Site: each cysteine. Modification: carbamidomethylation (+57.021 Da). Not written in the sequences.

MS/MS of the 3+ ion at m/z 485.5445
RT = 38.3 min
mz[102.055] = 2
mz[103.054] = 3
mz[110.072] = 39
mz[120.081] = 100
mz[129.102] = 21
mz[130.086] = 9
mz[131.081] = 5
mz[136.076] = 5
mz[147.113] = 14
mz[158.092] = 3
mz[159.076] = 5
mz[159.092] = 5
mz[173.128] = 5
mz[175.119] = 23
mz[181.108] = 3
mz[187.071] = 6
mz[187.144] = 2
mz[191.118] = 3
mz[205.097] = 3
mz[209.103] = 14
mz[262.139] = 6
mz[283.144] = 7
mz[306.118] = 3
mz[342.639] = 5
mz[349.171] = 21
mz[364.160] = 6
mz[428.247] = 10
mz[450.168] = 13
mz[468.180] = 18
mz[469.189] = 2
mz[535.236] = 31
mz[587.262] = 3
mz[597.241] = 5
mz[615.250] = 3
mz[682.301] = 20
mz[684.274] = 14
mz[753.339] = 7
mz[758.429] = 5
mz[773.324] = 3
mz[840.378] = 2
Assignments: y1 at 147.113, y2 at 262.139, y3 at 349.171, y5 at 535.236, y6 at 682.301, y7 at 753.339, y8 at 840.378, b2 at 209.103, b5 at 468.180, b6 at 615.250, b8 at 773.324, b12^2+ at 597.241, y1-H2O at 129.102, y1-NH3 at 130.086, b3-H2O at 306.118, b5-H2O at 450.168, b7-H2O at 684.274, b7-H2O^2+ at 342.639, a2 at 181.108, internal SA-CO at 131.081, internal SA at 159.076, internal AD at 187.071, internal FG at 205.097, immonium E at 102.055, immonium H at 110.072, immonium F at 120.081
Potential peptides:
* HADGSFSAFGESDK: very high, 99%
PTMs: none | Elemental formula: C62H87N17O24 | Calculated monoisotopic mass: 1453.6110 Da | Error: +0.5 ppm | Bonds covered: 9 of 13 | Measured neutral mass: 1453.612 Da | Residues the ladder does not order: H1-A2, D3-S5, G10-E11

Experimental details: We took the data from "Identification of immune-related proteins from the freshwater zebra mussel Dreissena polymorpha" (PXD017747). The analysed material came from Dreissena polymorpha. Digest: trypsin. Tandem mass spectra were obtained on Q Exactive HF.